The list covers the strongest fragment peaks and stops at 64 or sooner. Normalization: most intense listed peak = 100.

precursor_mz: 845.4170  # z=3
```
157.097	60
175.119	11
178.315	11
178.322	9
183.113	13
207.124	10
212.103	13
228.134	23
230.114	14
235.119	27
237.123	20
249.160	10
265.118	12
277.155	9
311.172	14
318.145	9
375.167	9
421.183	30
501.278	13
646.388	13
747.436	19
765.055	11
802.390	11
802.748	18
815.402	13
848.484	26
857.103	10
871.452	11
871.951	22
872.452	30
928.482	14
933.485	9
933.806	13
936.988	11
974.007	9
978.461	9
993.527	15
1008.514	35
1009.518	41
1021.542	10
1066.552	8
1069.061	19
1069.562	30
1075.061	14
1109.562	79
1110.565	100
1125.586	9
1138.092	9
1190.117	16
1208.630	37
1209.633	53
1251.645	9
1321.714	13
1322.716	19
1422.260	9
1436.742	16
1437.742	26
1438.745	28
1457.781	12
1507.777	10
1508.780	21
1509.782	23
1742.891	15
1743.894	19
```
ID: VMSM[Oxidation]VDSVLLLVDAQDGPM[Oxidation]PQTR, favoured; else VM[Oxidation]SMVDSVLLLVDAQDGPM[Oxidation]PQTR, outside chance
Peak identities for the leading candidate:
175.12: y1
318.15: b3
501.28: y4
802.39: y7
928.48: y17(2+)
978.46: b9

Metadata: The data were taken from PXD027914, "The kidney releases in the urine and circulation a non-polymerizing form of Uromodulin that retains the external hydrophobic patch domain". Sample conditions: organism: Homo sapiens; method: Orbitrap Fusion Lumos, trypsin digest, EThcD. Proteolysis: trypsin. The method of fragmentation was HCD.